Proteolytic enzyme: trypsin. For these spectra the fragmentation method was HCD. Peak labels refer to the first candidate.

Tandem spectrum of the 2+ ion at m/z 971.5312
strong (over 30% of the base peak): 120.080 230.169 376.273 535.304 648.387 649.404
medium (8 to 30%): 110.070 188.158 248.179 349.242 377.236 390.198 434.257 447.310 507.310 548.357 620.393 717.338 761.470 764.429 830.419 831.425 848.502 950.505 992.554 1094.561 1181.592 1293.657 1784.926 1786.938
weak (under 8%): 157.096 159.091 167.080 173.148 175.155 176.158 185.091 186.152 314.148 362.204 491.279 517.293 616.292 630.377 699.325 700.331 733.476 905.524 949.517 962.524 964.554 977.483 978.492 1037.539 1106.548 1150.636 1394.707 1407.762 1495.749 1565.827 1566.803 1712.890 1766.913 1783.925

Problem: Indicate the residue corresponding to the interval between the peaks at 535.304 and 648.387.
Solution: The peaks are 113.083 apart, matching leucine or isoleucine (L/I) with residue mass 113.084.

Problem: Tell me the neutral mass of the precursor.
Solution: 1941.048 Da, the result of (m/z minus 1.00728) times 2.

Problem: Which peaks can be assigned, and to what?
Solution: 120.080 Imm-F, 159.091 Imm-W, 230.169 tag ion, 349.242 a1, 376.273 y1, 377.236 b1, 434.257 b2, 447.310 y2, 507.310 a3, 517.293 b3-H2O, 535.304 b3, 548.357 y3, 620.393 a4, 630.377 b4-H2O, 648.387 b4, 649.404 y4, 733.476 a5, 761.470 b5, 764.429 y5, 848.502 b6, 905.524 b7, 950.505 y6, 962.524 parent-H2O^2, 964.554 a8, 992.554 b8, 1037.539 y7, 1094.561 y8, 1181.592 y9, 1293.657 b10, 1394.707 b11, 1407.762 y11, 1495.749 b12, 1565.827 y13, 1566.803 b13

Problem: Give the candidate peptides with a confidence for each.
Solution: [TMT6plex]-FGTLLSGSWDTTAK[TMT6plex] (very strong, 99%)

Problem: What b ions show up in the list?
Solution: b1, b2, b3, b4, b5, b6, b7, b8, b10, b11, b12 and b13.

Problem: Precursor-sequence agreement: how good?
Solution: Referenced to the computed m/z of 971.5379, the error is -6.9 ppm.

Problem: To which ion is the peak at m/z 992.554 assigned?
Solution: The peak at m/z 992.554 is b8: the first 8 residues (FGTLLSGS), charge 1+.